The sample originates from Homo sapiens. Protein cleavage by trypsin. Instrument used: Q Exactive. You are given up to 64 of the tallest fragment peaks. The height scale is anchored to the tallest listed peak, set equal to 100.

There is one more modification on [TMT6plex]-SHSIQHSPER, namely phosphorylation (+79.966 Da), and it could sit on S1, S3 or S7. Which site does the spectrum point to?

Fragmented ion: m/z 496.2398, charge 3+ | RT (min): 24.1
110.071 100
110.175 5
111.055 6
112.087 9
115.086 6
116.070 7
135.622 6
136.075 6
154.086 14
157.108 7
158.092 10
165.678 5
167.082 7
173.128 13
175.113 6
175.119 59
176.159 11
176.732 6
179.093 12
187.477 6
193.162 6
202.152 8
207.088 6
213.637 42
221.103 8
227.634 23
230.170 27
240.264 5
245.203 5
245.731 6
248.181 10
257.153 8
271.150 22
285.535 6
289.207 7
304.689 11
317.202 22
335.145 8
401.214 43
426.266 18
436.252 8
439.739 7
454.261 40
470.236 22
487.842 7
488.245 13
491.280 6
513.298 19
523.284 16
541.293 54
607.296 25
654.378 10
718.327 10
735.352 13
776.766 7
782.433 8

Take b3 2+ at 271.150, b3 at 541.293 and b4 at 654.378: this evidence fits S7 and not S3. Putting the modification on S7 matches b2 2+ at 227.634, b2 at 454.261 and b3 at 541.293; putting it on S1 does not. The site is S7, and the peptide is written [TMT6plex]-SHSIQHS[Phospho]PER.

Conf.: near certain
Fragment ions:
110.071: imm H
112.087: imm R-NH3
157.108: y1-H2O
158.092: y1-NH3
175.119: y1
227.634: b2 2+
230.170: tag ion
271.150: b3 2+
289.207: a1
317.202: b1
401.214: y3
426.266: a2
436.252: b2-H2O
454.261: b2
470.236: y4-H3PO4
513.298: a3
523.284: b3-H2O
541.293: b3
607.296: y5-H3PO4
654.378: b4
735.352: y6-H3PO4
782.433: b5